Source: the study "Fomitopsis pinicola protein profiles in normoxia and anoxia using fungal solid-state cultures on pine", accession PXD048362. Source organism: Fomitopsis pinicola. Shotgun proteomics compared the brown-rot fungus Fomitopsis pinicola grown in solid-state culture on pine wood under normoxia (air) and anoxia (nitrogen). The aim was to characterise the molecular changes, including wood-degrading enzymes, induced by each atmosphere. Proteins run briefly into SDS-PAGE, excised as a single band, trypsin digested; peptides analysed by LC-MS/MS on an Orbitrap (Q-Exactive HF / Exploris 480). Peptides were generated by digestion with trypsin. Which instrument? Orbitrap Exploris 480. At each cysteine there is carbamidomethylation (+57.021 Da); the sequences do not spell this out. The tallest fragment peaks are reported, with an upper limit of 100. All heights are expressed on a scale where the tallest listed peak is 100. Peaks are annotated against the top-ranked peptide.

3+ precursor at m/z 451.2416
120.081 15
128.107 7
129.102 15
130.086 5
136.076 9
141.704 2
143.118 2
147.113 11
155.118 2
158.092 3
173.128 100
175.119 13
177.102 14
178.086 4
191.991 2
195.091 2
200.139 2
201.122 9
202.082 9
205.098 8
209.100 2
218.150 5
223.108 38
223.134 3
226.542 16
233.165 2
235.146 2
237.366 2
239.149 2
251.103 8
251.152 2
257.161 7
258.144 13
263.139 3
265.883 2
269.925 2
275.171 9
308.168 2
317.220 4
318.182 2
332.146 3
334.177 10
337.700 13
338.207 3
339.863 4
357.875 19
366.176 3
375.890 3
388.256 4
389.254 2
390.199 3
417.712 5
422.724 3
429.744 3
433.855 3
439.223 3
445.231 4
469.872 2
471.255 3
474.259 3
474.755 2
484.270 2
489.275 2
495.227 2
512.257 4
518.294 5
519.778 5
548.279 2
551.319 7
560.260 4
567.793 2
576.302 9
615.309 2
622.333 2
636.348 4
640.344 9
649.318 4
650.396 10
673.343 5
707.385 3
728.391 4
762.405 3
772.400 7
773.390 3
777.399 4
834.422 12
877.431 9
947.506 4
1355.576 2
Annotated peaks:
147.11	y1 +K
275.17	y2 +Q
390.20	y3 +D
640.34	y5 +HL
777.40	y6 +H
834.42	y7 +G
417.71	y7^2+
947.51	y8 +I
474.26	y8^2+
576.30	y10^2+ +GF
201.12	b2 +SI
258.14	b3 +G
518.29	b5 +FI
129.10	y1-H2O
130.09	y1-NH3
257.16	y2-H2O
622.33	y5-H2O
567.79	y10-NH3^2+
173.13	a2
445.23	p-H2O^3+
318.18	int. IGF
332.15	int. GHH
366.18	int. HLD
120.08	imm F
Rank 1: SIGFIGHHLDQK
Conf.: confident
Molecular formula: C61H94N18O17; Calculated monoisotopic mass: 1350.7044 Da; Backbone bonds with an ion: 9 of 11; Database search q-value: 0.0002; Neutral mass: 1350.703 Da; Order not fixed by the main ion series: S1-I2, H8-L9